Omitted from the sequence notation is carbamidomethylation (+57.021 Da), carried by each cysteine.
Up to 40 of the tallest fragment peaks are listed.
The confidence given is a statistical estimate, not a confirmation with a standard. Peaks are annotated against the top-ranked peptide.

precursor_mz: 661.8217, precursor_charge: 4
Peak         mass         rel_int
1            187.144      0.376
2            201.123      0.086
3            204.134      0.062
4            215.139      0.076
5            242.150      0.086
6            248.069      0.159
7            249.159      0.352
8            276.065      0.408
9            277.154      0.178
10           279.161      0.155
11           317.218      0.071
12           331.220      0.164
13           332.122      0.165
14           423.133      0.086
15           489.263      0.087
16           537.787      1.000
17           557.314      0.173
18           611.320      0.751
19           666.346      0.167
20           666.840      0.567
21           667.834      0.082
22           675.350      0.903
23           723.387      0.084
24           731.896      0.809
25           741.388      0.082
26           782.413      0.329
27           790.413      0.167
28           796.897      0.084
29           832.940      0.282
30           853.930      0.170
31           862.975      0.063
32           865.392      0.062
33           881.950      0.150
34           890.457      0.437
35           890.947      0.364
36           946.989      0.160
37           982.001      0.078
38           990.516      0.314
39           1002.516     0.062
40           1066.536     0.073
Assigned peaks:
y2 331.220
y4 557.314
y4++ 279.161
y7++ 489.263
y8++ 537.787
y9++ 611.320
y10++ 675.350
y11++ 731.896
y12++ 782.413
y13++ 832.940
y14++ 890.457
y15++ 946.989
y16++ 990.516
y17+++ 741.388
y18+++ 790.413
b2 276.065
b3 423.133
b6 865.392
y10-H2O++ 666.346
y10-NH3++ 666.840
y11-NH3++ 723.387
y14-NH3++ 881.950
y16-NH3++ 982.001
a2 248.069
internal TL-CO 187.144
internal SL 201.123
internal TL 215.139
internal LQ 242.150
ID: DCFK[GG]SLDTTLQFPYKEPERR (strong)
Mods: a diglycine remnant of ubiquitin on K4; Molecular formula: C116H178N32O37S; Precursor error: -6.6 ppm; Protein: Proto-oncogene vav (Vav1, P27870); Protein's organism: Mus musculus; Neutral mass: 2643.258 Da

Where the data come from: This sample is of Mus musculus origin. Conditions of this sample: material: macrophages; treatment: vehicle (PBS); extract: K-ε-GG ubiquitin remnant peptide enrichment. Cleavage enzyme: trypsin. The peptide ions were fragmented by HCD; the mass spectrometer was Q Exactive.